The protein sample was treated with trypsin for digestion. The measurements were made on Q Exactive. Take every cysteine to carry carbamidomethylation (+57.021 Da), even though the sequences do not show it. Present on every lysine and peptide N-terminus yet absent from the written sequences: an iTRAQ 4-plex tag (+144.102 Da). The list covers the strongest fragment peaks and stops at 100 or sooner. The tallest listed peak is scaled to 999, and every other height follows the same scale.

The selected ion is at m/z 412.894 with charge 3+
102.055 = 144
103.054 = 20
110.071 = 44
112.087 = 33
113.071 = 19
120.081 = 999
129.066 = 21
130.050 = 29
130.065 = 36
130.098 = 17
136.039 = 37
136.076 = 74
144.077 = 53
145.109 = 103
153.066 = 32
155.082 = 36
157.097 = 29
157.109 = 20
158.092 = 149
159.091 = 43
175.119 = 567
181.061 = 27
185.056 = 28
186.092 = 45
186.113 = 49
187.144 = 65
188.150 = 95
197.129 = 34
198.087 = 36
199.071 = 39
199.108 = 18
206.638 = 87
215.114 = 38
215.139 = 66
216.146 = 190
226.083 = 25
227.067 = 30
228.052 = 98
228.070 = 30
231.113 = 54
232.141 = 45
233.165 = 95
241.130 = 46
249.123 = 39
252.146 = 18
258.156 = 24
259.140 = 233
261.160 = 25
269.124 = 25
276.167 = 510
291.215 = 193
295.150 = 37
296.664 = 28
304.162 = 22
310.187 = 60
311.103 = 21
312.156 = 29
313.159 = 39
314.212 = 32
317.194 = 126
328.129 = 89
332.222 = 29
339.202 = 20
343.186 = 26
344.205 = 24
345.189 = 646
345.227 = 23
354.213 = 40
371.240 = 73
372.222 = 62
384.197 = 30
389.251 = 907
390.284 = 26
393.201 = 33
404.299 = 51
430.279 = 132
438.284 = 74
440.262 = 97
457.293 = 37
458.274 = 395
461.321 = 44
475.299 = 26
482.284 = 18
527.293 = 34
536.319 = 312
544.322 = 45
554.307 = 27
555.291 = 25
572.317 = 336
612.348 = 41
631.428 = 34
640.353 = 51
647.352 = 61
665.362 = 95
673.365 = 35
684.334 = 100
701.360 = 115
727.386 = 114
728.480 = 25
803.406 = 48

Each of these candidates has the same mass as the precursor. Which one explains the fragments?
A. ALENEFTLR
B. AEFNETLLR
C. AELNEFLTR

C, which is AELNEFLTR. Matches among the b and y ions: 8 for A, 3 for B and 10 for C.

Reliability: secure
Assignments: 175.119 [y1], 276.167 [y2], 389.251 [y3], 536.319 [y4], 665.362 [y5], 216.146 [b1], 345.189 [b2], 458.274 [b3], 572.317 [b4], 701.360 [b5], 157.109 [y1-H2O], 158.092 [y1-NH3], 258.156 [y2-H2O], 259.140 [y2-NH3], 371.240 [y3-H2O], 372.222 [y3-NH3], 647.352 [y5-H2O], 440.262 [b3-H2O], 554.307 [b4-H2O], 555.291 [b4-NH3], 684.334 [b5-NH3], 188.150 [a1], 317.194 [a2], 430.279 [a3], 544.322 [a4], 673.365 [a5], 187.144 [int(LT-CO)], 197.129 [int(LT-H2O)], 215.139 [int(LT)], 233.165 [int(FL-CO)], 261.160 [int(FL)], 102.055 [immonium E], 112.087 [immonium R-NH3], 120.081 [immonium F], 145.109 [cleaved tag]